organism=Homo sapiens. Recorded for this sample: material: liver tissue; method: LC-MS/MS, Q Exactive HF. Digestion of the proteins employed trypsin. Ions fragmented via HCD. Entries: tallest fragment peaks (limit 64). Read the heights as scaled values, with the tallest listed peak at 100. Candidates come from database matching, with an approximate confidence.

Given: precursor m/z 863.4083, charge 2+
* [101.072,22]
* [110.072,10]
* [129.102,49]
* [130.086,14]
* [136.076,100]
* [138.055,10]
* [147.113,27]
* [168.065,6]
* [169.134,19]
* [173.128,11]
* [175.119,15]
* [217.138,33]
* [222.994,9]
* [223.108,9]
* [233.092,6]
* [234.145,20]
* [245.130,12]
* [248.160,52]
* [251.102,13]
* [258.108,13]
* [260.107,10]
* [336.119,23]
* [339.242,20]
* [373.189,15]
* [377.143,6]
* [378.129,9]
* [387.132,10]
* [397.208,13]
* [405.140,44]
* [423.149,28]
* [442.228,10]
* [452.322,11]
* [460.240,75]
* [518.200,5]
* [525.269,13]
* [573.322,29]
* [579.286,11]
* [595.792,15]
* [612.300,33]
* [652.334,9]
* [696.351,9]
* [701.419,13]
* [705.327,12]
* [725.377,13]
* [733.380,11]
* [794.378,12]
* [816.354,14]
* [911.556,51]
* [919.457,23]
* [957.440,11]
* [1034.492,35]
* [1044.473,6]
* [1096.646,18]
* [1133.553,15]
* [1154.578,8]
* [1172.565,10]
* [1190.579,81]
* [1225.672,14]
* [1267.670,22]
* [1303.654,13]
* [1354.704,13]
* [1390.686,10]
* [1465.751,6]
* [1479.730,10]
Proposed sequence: GDYSIGVN(deam)GHLSGAYSK, probability 0.99
Calculated mass: 1724.8006 Da; Precursor error: +0.9 ppm; Matched intensity: 55%; Bond coverage: 12 of 16; Measured neutral mass: 1724.802 Da
Peak assignments:
110.072 → Imm-H
129.102 → y1-H2O
130.086 → y1-NH3
136.076 → Imm-Y
147.113 → y1
223.108 → internal YS-CO
233.092 → internal YS-H2O
234.145 → y2
251.102 → internal YS
336.119 → b3
397.208 → y3
405.140 → b4-H2O
423.149 → b4
460.240 → y9 2+
525.269 → y5
595.792 → y12 2+
612.300 → y6
652.334 → y13 2+
725.377 → y7
919.457 → y9
1034.492 → y10
1133.553 → y11
1172.565 → y12-H2O
1190.579 → y12
1303.654 → y13
1390.686 → y14
Looks chimeric with: IMQEEGQPLKLPDTK/2 at m/z 863.96, with b2 245.130, y2 248.160, b3 373.189, y5 573.322, y6 701.419, b7 816.354, y8 911.556, b10 1154.578, y11 1225.672, b11 1267.670